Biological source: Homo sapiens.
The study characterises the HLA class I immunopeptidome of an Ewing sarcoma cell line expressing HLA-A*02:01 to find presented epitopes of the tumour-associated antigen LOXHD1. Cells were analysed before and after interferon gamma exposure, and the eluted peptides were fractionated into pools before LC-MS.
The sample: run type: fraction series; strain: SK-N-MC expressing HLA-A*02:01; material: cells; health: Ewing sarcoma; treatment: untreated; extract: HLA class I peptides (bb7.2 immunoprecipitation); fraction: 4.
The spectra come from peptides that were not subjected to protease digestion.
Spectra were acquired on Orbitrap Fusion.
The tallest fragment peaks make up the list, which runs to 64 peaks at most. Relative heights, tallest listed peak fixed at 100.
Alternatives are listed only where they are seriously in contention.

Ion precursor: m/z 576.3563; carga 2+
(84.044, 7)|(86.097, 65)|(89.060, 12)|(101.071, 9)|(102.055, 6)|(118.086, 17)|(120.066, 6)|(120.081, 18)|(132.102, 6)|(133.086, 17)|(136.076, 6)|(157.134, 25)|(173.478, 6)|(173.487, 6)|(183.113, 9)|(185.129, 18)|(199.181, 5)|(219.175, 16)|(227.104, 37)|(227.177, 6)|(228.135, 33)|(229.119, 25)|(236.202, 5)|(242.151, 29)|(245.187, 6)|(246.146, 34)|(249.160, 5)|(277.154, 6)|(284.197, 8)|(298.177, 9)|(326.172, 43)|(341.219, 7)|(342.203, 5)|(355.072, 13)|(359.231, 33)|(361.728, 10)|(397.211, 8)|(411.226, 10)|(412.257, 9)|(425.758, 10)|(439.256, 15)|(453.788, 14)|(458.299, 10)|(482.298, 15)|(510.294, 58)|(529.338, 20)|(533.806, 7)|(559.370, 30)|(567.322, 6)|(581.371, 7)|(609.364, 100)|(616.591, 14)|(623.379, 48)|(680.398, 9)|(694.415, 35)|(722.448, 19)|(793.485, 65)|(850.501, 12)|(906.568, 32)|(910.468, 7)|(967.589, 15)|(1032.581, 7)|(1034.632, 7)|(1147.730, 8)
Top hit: ALPEVLAVIQV, probability 99%
Modifications: none; Molecular formula: C54H94N12O15; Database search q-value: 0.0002; Protein match: RNA cytidine acetyltransferase (NAT10, Q9H0A0); Taxon: Homo sapiens; Neutral mass: 1150.698 Da; Order not shown by the fragments: A1-L2, P3-E4
Peak assignments:
118.09	y1
246.15	y2
359.23	y3
458.30	y4
529.34	y5
967.59	y9
185.13	b2
411.23	b4
510.29	b5
623.38	b6
694.42	b7
793.49	b8
906.57	b9
1034.63	b10
228.14	y2-H2O
229.12	y2-NH3
341.22	y3-H2O
342.20	y3-NH3
157.13	a2
482.30	a5
227.10	internal PE
242.15	internal IQ
284.20	internal VLA
326.17	internal PEV
412.26	internal AVIQ
439.26	internal LPEV
609.36	internal PEVLAV
84.04	E-H2O immonium
86.10	L/I immonium
101.07	Q immonium
102.06	E immonium